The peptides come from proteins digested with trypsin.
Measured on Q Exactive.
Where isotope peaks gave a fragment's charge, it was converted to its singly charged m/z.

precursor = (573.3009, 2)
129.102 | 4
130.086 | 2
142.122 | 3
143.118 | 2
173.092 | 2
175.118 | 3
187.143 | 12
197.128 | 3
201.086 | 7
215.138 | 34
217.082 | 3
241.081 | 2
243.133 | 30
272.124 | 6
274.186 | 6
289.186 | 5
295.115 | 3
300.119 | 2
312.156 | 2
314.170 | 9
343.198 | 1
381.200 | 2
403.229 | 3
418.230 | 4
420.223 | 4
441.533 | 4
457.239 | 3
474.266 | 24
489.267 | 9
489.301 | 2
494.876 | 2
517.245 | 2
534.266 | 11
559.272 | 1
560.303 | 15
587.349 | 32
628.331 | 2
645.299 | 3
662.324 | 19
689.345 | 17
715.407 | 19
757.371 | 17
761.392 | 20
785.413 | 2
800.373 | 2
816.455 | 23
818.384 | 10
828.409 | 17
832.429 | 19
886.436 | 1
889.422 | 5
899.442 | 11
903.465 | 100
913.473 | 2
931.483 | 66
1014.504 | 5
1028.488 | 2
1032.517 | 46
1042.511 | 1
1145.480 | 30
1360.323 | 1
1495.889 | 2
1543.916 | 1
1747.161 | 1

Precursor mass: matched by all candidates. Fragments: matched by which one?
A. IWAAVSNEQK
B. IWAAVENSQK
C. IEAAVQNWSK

It is C, IEAAVQNWSK.

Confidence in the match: 99%
Fragment matches:
420.223 y3
534.266 y4
662.324 y5
761.392 y6
381.200 y6(2+)
832.429 y7
903.465 y8
1032.517 y9
243.133 b2
314.170 b3
129.102 y1-18
130.086 y1-17
645.299 y5-17
886.436 y8-17
1014.504 y9-18
215.138 a2
173.092 internal EA-28
201.086 internal EA
272.124 internal EAA